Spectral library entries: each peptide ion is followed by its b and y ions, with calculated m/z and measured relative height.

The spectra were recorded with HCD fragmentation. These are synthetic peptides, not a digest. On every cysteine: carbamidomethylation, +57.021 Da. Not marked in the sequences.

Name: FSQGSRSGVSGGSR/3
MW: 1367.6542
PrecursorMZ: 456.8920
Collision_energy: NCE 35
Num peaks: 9
175.119 12 y1
235.108 4 b2
376.194 8 y4
463.226 17 y5
475.244 7 y10++
503.755 62 y11++
567.784 67 y12++
611.300 100 y13++
706.348 6 y8

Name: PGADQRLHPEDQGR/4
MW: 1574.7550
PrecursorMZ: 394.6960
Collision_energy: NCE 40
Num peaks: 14
155.081 40 b2
175.119 45 y1
226.119 38 b3
232.140 18 y2
313.156 10 b6++
341.146 30 b4
351.164 28 y6++
360.199 100 y3
475.226 70 y4
476.236 16 y8++
604.269 83 y5
625.305 13 b6
701.321 48 y6
701.329 48 b13++

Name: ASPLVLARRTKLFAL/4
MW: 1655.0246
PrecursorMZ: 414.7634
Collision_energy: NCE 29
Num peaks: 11
132.102 64 y1
159.076 33 b2
203.139 16 y2
429.947 3 y11+++
467.642 11 y12+++
499.992 100 y13+++
529.003 11 y14+++
594.882 7 y10++
644.417 52 y11++
700.959 50 y12++
727.454 5 b13++

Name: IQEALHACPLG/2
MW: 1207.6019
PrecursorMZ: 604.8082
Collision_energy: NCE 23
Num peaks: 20
242.150 48 b2
286.176 75 y3
371.193 9 b3
442.230 5 b4
446.207 7 y4
462.224 23 b8++
510.750 46 b9++
517.244 2 y5
548.266 16 y10++
555.314 3 b5
567.292 60 b10++
654.303 10 y6
692.373 5 b6
763.410 8 b7
767.387 6 y7
838.424 14 y8
923.440 100 b8
967.467 77 y9
1020.493 4 b9
1095.525 5 y10

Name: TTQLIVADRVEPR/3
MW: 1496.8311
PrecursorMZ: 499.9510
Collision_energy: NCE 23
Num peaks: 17
203.103 23 b2
272.172 10 y2
328.696 2 y5++
331.161 5 b3
386.209 2 y6++
401.214 1 y3
421.728 8 y7++
444.245 5 b4
471.262 21 y8++
499.785 3 b9++
500.283 34 y4
527.804 37 y9++
557.329 2 b5
584.346 54 y10++
648.375 100 y11++
656.398 1 b6
698.899 8 y12++